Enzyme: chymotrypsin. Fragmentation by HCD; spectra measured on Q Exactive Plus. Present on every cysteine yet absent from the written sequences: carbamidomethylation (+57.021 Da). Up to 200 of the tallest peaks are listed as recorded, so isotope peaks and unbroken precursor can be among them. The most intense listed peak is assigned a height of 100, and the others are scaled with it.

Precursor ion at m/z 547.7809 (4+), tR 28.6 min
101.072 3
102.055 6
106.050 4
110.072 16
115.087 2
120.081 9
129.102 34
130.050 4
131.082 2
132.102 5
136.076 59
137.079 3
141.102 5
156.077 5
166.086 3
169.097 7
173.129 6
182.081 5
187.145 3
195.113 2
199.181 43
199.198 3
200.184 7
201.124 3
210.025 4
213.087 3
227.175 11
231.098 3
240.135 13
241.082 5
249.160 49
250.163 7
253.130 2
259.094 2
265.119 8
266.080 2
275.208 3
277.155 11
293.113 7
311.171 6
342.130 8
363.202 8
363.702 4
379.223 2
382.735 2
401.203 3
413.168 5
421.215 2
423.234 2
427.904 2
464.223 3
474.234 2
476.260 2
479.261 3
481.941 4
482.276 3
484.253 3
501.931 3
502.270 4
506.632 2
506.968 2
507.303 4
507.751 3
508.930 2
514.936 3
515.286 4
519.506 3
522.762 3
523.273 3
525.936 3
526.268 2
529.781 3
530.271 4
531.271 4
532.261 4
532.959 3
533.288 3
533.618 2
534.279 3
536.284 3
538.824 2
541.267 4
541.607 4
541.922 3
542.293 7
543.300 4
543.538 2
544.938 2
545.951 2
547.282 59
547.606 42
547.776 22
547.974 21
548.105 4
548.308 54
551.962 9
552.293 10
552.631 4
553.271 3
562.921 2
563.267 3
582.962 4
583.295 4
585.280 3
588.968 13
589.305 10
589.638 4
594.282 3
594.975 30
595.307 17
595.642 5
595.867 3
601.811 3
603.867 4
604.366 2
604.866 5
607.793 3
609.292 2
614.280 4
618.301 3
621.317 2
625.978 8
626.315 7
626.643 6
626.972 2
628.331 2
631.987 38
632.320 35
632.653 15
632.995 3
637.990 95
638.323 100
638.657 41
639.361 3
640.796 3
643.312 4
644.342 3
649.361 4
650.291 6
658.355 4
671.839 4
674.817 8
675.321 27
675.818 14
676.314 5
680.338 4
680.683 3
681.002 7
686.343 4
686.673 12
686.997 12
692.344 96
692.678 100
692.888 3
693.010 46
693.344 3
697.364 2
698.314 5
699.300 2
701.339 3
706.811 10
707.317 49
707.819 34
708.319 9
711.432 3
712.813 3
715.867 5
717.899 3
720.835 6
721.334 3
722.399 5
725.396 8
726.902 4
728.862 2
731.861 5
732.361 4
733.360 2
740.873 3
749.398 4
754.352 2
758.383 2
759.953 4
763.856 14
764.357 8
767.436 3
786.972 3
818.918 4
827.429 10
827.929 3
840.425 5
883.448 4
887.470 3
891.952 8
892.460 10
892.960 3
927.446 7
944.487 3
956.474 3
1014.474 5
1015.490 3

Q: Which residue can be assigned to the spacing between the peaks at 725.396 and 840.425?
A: Observed 115.029, residue mass 115.027, matched to aspartate (D).

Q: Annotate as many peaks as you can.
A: 101.072 [imm. Q], 102.055 [imm. E], 120.081 [imm. F], 136.076 [imm. Y], 137.079 [imm. Y isotope], 166.086 [y1], 231.098 [int. EE-CO], 241.082 [int. EE-H2O], 249.160 [a2], 250.163 [a2 isotope], 259.094 [int. EE], 265.119 [int. YE-CO], 277.155 [b2], 293.113 [int. YE], 311.171 [y5-NH3++], 363.202 [y6++], 363.702 [y6++ isotope], 421.215 [b11+++], 423.234 [y3], 464.223 [y8++], 479.261 [b8-H2O++], 507.751 [y9++], 532.959 [y14+++], 551.962 [y15+++], 552.293 [y15+++ isotope], 552.631 [y15+++ 2nd isotope], 563.267 [y10-NH3++], 594.975 [y16+++], 595.307 [y16+++ isotope], 595.642 [y16+++ 2nd isotope], 637.990 [y17+++], 638.323 [y17+++ isotope], 638.657 [y17+++ 2nd isotope], 692.344 [y18+++], 692.678 [y18+++ isotope], 693.010 [y18+++ 2nd isotope], 693.344 [y18+++ 3rd isotope], 725.396 [y6], 740.873 [y13-NH3++], 749.398 [y13++], 818.918 [y15-NH3++], 827.429 [y15++], 827.929 [y15++ isotope], 840.425 [y7], 883.448 [b16++], 891.952 [y16++], 892.460 [y16++ isotope], 892.960 [y16++ 2nd isotope], 927.446 [y8], 956.474 [y17++], 1014.474 [y9]

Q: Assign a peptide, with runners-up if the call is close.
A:
- LYEEGVRKAQSSDSSKRTF (99%)

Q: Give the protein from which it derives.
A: Vacuolar protein sorting-associated protein 51 homolog (VPS51, Q9UID3), residues 630 to 648.

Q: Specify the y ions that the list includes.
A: y1, y3, y6, y7, y8, y9, y13, y14, y15, y16, y17 and y18.

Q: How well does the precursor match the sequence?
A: The expected m/z is 547.7803, making the error +1.1 ppm.

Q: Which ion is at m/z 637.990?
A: mz=637.990; ion=y17+++; description=the last 17 residues (EEGVRKAQSSDSSKRTF), charge 3+